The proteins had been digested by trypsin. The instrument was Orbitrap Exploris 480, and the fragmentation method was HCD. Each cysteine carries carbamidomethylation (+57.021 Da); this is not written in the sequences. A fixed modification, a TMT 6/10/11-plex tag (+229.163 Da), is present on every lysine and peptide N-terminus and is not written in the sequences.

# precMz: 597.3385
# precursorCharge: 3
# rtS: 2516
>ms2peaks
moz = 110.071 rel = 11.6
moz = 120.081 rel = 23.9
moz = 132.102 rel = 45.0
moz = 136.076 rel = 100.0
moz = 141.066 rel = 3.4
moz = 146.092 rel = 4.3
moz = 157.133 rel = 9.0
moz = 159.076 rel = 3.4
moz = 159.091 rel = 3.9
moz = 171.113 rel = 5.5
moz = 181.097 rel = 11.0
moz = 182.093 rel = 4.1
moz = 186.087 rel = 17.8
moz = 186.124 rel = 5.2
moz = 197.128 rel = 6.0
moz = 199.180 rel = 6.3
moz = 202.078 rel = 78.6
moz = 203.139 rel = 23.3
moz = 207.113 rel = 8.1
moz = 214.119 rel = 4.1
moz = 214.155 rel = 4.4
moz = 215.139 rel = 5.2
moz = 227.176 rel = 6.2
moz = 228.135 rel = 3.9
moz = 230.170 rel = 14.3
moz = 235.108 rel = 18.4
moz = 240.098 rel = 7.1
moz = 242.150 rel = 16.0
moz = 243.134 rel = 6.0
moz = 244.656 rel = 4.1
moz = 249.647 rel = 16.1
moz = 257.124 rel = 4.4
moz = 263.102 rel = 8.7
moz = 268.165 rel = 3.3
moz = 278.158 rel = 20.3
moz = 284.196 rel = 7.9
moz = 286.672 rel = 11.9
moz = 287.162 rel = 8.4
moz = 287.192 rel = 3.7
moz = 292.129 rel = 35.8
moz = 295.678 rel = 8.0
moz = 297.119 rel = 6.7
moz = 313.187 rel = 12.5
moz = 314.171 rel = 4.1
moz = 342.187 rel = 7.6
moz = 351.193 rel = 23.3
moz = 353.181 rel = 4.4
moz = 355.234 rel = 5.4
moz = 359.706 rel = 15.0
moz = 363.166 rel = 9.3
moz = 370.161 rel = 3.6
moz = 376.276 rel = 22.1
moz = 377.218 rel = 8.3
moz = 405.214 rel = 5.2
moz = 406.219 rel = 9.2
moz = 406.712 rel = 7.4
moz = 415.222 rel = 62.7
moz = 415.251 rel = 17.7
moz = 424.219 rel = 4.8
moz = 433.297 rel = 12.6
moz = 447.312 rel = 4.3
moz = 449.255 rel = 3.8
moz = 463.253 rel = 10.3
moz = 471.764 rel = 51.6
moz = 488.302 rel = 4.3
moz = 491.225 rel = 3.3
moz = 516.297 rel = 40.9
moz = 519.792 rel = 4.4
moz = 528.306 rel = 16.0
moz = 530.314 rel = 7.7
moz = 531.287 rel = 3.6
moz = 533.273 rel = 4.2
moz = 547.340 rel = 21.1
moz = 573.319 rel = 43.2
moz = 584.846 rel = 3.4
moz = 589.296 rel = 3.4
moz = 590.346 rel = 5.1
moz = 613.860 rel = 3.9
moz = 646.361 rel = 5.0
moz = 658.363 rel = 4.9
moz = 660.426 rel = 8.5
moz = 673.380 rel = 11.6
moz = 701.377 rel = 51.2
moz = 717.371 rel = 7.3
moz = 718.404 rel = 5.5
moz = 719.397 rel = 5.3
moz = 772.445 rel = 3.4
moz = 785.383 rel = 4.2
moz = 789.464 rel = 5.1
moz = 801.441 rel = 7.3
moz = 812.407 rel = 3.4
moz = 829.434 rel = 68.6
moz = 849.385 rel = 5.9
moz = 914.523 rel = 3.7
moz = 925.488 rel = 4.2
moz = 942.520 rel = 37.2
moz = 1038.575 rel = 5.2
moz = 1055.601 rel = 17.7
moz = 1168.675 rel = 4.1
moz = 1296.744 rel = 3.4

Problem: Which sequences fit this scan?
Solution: GQTGQQLLLGAYQAL
Chance of being right: 99%

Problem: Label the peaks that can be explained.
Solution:
136.076	immonium Y
829.434	b6
701.377	b5
132.102	y1
573.319	b4
516.297	b3
942.520	b7
292.129	int(GAY)
203.139	y2
415.251	b2
1055.601	b8
242.150	int(LGA)
230.170	cleaved tag
313.187	y3-H2O
673.380	a5
363.166	int(AYQ)
284.196	int(LLG)
801.441	a6
355.234	int(QLL)
405.214	int(LGAY)
1038.575	b8-NH3
488.302	a3
925.488	b7-NH3
314.171	y3-NH3
914.523	a7
287.192	b1
812.407	b6-NH3
1296.744	b11

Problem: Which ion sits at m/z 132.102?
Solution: Ion y1 is the peak at m/z 132.102: the last residue (L), charge 1+.